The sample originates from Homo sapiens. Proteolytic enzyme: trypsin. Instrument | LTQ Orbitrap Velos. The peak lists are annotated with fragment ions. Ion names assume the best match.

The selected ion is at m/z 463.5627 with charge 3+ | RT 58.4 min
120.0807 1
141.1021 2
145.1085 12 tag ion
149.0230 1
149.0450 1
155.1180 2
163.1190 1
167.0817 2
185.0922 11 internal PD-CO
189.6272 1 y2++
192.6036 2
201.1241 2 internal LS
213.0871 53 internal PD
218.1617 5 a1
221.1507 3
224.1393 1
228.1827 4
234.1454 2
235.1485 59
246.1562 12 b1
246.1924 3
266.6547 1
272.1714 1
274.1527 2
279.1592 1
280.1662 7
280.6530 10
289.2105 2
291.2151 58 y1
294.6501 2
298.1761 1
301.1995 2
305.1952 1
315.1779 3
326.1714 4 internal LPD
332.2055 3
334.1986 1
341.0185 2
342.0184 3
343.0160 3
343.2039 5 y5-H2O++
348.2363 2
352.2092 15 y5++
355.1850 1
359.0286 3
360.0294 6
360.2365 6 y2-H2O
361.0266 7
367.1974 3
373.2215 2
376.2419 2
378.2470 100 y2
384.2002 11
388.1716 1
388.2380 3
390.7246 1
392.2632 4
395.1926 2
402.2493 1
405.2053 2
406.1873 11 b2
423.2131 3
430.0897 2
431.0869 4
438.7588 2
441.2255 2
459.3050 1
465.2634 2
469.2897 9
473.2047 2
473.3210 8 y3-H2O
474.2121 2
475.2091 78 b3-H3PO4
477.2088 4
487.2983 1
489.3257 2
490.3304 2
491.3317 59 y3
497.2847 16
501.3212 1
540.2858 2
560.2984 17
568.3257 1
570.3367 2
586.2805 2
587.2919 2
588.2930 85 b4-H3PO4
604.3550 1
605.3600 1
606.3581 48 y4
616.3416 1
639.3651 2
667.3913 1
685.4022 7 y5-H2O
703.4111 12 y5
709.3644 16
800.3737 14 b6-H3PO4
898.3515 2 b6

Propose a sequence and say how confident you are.
1) (itraq4)-TC(cam)S(ph)LPDLSK(itraq4)	99%

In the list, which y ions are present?
y1, y2, y3, y4 and y5.

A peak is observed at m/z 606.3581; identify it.
The peak at m/z 606.3581 comes from y4, that is, the last 4 residues (DLSK), charge 1+.